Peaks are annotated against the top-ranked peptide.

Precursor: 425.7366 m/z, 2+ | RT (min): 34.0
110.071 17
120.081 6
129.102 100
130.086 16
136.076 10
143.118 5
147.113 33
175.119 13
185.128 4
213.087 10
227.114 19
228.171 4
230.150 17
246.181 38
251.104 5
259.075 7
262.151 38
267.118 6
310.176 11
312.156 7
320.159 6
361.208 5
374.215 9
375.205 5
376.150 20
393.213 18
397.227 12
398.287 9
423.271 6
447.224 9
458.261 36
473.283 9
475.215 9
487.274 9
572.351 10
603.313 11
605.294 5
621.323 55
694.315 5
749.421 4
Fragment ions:
  129.102 y1-H2O
  130.086 y1-NH3
  136.076 imm Y
  147.113 y1
  213.087 int PD
  228.171 y2-H2O
  230.150 b2
  246.181 y2
  312.156 int PDV
  361.208 y3
  375.205 b3-H2O
  376.150 int YPD
  393.213 b3
  458.261 y4
  603.313 y5-H2O
  605.294 b5
  621.323 y5
  749.421 y6
Assignment: TKYPDVK [very strong]
PTMs: none | Formula: C39H63N9O12 | Explained intensity: 64% | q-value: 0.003

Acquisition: For digestion, trypsin was used. Spectra from Orbitrap Exploris 480.